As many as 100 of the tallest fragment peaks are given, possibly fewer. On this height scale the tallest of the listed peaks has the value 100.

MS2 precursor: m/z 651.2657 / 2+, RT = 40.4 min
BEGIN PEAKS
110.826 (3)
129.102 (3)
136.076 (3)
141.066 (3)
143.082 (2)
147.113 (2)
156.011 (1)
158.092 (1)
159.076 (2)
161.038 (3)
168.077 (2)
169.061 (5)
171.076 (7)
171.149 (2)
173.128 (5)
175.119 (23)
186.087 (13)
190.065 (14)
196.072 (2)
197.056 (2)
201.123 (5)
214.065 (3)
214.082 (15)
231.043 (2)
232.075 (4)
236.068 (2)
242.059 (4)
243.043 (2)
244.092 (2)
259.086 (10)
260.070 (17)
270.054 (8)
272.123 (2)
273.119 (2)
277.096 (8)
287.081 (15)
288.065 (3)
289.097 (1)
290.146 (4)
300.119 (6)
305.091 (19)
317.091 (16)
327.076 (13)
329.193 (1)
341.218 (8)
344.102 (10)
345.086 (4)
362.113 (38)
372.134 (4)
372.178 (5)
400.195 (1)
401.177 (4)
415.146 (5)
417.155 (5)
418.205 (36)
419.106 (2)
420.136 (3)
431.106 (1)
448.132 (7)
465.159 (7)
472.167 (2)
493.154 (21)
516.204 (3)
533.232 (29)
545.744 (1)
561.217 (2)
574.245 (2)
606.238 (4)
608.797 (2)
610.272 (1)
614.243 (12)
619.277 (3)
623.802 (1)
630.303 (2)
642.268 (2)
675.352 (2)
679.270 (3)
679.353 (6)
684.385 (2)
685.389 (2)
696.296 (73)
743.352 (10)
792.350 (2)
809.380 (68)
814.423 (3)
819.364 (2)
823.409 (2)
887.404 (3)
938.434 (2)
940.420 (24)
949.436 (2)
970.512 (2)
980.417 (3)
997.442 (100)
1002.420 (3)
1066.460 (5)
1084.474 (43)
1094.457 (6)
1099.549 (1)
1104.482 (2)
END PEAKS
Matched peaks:
y1 +R: 175.119
y2 +D: 290.146
y3 +Q: 418.205
y4 +D: 533.232
y5 +Y: 696.296
y6 +L: 809.380
y7 +M: 940.420
y8 +G: 997.442
y9 +S: 1084.474
b2 +(+57.02)-C(+57.02)S: 305.091
b3 +G: 362.113
b4 +M: 493.154
b5 +L: 606.238
y1-NH3: 158.092
y2-NH3: 273.119
y3-H2O: 400.195
y3-NH3: 401.177
y4-NH3: 516.204
y5-NH3: 679.270
y6-NH3: 792.350
y8-NH3: 980.417
y9-H2O: 1066.460
b2-H2O: 287.081
b3-H2O: 344.102
a1: 190.065
a2: 277.096
a4: 465.159
internal-DQ: 244.092
Imm-Y: 136.076
Plausible peptides: {"(+57.02)-C(+57.02)SGMLYDQDR": "moderate, 75%", "none of these": "very low, 25%"}

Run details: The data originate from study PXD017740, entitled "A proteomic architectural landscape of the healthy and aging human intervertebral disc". The sample was sourced from Homo sapiens. Spatial proteomics of human lumbar intervertebral discs from a young and an aged cadaver, sampling 11 locations (outer and inner annulus fibrosus, nucleus pulposus and transition zone) across three disc levels to build a reference proteome and describe age-related changes. The sample: material: intervertebral disc; extract: 4M guanidine hydrochloride extract, tryptic peptides; fraction: high pH reversed-phase fraction 2. Proteins were proteolysed with trypsin. Setup: Orbitrap Fusion Lumos, HCD.